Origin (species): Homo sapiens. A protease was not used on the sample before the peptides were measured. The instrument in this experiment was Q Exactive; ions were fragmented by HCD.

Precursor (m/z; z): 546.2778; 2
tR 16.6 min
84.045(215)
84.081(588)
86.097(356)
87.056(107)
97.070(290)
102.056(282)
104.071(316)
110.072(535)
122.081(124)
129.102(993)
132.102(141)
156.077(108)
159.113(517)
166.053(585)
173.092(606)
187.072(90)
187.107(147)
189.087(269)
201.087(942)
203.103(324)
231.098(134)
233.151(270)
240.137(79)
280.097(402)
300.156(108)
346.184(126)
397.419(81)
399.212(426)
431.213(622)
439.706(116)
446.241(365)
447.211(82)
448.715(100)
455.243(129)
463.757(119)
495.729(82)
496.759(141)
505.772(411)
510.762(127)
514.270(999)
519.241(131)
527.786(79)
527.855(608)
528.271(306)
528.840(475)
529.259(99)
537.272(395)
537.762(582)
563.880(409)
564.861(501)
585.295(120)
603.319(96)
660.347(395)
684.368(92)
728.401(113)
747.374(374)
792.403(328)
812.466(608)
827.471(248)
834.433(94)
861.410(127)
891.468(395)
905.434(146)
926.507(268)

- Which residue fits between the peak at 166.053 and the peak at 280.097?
  The spacing of 114.044 matches asparagine (N), whose residue mass is 114.043.

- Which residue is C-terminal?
  M, methionine.

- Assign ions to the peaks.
  84.05 is E-H2O immonium | 84.08 is K-NH3 immonium | 87.06 is N immonium | 102.06 is E immonium | 166.05 is y1 | 173.09 is a2 | 201.09 is b2 | 280.10 is y2 | 300.16 is b3 | 446.24 is y7^2 | 455.24 is b8-NH3^2 | 463.76 is b8^2 | 510.76 is y8^2 | 537.27 is precursor-H2O^2 | 537.76 is precursor-NH3^2 | 585.30 is b5 | 684.37 is b6 | 728.40 is y6-CH4SO | 792.40 is y6 | 812.47 is b7 | 827.47 is y7-CH4SO | 891.47 is y7 | 926.51 is b8

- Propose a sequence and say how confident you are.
  AEVERVKNM[Oxidation] (very high, 99%)

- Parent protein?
  Unconventional myosin-Id (MYO1D, O94832), residues 129 to 137.